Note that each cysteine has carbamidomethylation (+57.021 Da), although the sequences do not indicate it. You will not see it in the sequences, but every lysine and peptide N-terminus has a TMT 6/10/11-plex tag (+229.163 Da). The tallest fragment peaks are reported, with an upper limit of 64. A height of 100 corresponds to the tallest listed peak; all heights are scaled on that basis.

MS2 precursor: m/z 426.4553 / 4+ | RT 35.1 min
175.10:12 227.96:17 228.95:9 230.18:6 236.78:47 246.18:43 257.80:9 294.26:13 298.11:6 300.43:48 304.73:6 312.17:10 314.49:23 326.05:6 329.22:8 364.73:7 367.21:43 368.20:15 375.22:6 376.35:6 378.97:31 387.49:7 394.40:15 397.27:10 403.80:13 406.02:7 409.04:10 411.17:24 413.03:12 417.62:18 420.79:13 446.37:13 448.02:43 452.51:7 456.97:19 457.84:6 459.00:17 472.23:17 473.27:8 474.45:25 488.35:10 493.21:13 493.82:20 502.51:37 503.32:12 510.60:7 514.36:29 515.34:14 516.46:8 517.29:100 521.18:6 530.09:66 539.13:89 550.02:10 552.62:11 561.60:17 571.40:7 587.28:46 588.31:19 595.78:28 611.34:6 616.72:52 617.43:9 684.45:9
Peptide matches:
1. HFIECSLDCHR | 99%
Mods: only the fixed ones; Formula: C69[13C]4H112N21[15N]O21S2; Theoretical neutral mass: 1701.7918 Da; Precursor error: +0.2 ppm; Backbone bonds with an ion: 10 of 10; Protein: Transcription initiation factor TFIID subunit 5 (TAF5, Q15542); Observed mass: 1701.792 Da; Order not fixed by the main ion series: none
Matched peaks:
175.10 12 y1
227.96 17 unknown
228.95 9 unknown
230.18 6 unknown
236.78 47 y3^2+
246.18 43 unknown
257.80 9 unknown
294.26 13 y4^2+ or y2-18
298.11 6 unknown
300.43 48 unknown
304.73 6 unknown
312.17 10 y2
314.49 23 b3^2+
326.05 6 unknown
329.22 8 unknown
364.73 7 unknown
367.21 43 b1
368.20 15 b1 13C
375.22 6 unknown
376.35 6 unknown
378.97 31 b4^2+
387.49 7 unknown
394.40 15 y6^2+
397.27 10 unknown
403.80 13 unknown
406.02 7 unknown
409.04 10 unknown
411.17 24 unknown
413.03 12 unknown
417.62 18 unknown
420.79 13 unknown
446.37 13 unknown
448.02 43 unknown
452.51 7 unknown
456.97 19 unknown
457.84 6 unknown
459.00 17 b5^2+
472.23 17 y3
473.27 8 unknown
474.45 25 y7^2+
488.35 10 unknown
493.21 13 unknown
493.82 20 unknown
502.51 37 b6^2+
503.32 12 unknown
510.60 7 unknown
514.36 29 b2
515.34 14 unknown
516.46 8 unknown
517.29 100 unknown
521.18 6 unknown
530.09 66 unknown
539.13 89 y8^2+
550.02 10 unknown
552.62 11 unknown
561.60 17 unknown
571.40 7 unknown
587.28 46 y4
588.31 19 y4 13C
595.78 28 unknown
611.34 6 unknown
616.72 52 b8^2+
617.43 9 unknown
684.45 9 unknown

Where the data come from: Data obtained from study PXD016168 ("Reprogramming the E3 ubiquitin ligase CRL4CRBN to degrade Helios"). The sample was prepared from Homo sapiens. Experimental condition: run type: fraction series; strain: Jurkat; material: cells; health: T-cell acute lymphoblastic leukemia cell line; time: 4 hours; tmt channels: vehicle (DMSO) x3, ALV1 1 µM, ALV2 1 µM; fraction: 18. Protein cleavage by trypsin. Data were collected with CID fragmentation on Orbitrap Fusion Lumos. Low-resolution MS/MS; allow 0.5 m/z on fragment masses.